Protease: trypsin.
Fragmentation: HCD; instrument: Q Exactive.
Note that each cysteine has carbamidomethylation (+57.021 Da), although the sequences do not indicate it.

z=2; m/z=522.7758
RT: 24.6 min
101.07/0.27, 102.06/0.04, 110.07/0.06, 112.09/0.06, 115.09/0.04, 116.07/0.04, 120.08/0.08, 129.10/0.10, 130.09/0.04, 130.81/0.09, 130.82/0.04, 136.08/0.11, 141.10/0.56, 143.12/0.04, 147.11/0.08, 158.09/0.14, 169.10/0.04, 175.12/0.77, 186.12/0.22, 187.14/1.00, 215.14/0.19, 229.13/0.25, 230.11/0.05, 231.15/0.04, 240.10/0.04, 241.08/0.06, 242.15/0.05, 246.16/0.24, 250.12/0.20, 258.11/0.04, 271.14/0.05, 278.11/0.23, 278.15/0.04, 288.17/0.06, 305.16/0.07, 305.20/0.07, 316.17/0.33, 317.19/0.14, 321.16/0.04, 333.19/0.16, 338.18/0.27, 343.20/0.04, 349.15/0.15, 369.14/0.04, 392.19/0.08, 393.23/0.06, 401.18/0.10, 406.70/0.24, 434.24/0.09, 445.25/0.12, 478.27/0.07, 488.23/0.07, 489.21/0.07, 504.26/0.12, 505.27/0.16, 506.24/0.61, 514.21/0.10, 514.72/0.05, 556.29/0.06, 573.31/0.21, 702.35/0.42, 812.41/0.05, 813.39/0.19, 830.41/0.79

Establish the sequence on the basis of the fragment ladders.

The precursor ion at m/z 522.7758 carries charge 2+, so its neutral mass is 1043.537 Da.

y ions, from the C-terminus, starting at water plus a proton (19.018):
y1 175.12: +156.10 = R
y2 246.16: +71.04 = A
y3 317.19: +71.03 = A
y4 445.25: +128.06 = Q
y5 573.31: +128.06 = Q
y6 702.35: +129.04 = E
y7 830.41: +128.06 = Q
Subtract the last y ion from the whole peptide (MH+): 214.13 = tentatively L/I + T, order unknown

b ions read from the N-terminal end; the starting point is a proton (1.007):
b2 215.14: +214.13 = tentatively L/I + T, order unknown
b3 343.20: +128.06 = Q

Partial sequence: <214.13>QEQQAAR.

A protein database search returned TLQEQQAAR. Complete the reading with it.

214.13 = TL (calculated 214.132)
The peptide's calculated mass is 1043.536 Da.

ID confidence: very strong, 99%
Ion assignments:
  101.07 imm. Q
  102.06 imm. E
  112.09 imm. R-NH3
  158.09 y1-NH3
  175.12 y1
  187.14 a2
  215.14 b2
  229.13 y2-NH3
  230.11 int. QE-CO
  240.10 int. QE-H2O
  242.15 int. LQ
  246.16 y2
  258.11 int. QE
  317.19 y3
  343.20 b3
  406.70 y7-H2O²⁺
  445.25 y4
  556.29 y5-NH3
  573.31 y5
  702.35 y6
  812.41 y7-H2O
  813.39 y7-NH3
  830.41 y7